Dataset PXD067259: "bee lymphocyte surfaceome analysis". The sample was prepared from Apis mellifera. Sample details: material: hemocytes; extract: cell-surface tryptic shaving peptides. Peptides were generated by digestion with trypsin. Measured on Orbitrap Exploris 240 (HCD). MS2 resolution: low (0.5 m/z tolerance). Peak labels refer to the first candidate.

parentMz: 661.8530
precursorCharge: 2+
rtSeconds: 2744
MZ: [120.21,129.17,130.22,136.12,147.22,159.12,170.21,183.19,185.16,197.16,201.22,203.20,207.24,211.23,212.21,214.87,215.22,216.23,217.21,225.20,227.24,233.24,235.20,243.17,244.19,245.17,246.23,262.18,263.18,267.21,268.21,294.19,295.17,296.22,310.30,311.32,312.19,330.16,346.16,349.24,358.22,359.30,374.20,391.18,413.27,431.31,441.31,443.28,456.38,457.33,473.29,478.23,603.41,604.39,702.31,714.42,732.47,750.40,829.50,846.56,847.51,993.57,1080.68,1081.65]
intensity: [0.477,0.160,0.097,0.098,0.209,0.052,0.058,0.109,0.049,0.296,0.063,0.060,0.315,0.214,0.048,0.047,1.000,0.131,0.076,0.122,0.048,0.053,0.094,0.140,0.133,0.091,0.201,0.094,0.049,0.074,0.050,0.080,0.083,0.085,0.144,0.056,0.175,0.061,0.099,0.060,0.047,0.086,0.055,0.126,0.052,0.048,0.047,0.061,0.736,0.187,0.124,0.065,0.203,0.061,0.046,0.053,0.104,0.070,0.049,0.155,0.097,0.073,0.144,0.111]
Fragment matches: 120.21 (imm. F) | 129.17 (y1-H2O) | 147.22 (y1) | 215.22 (a2) | 225.20 (b2-H2O) | 243.17 (b2) | 246.23 (y2) | 312.19 (b3-H2O) | 330.16 (b3) | 359.30 (y3) | 456.38 (y4) | 457.33 (y4+i) | 603.41 (y5) | 604.39 (y5+i) | 702.31 (b6-H2O) | 714.42 (y6-H2O) | 732.47 (y6) | 829.50 (y7-NH3) | 846.56 (y7) | 847.51 (y7+i) | 993.57 (y8) | 1080.68 (y9) | 1081.65 (y9+i)
Plausible peptides:
1. EISFNEFPLVK (99%)
Mods: none
Monoisotopic mass: 1321.6918 Da
Error: -0.3 ppm
Intensity explained: 56%
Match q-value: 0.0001
From protein: MICOS complex subunit (552009, A0A7M7RAH0)
Organism: Apis mellifera
Observed mass: 1321.691 Da
Order taken from the database: E1-I2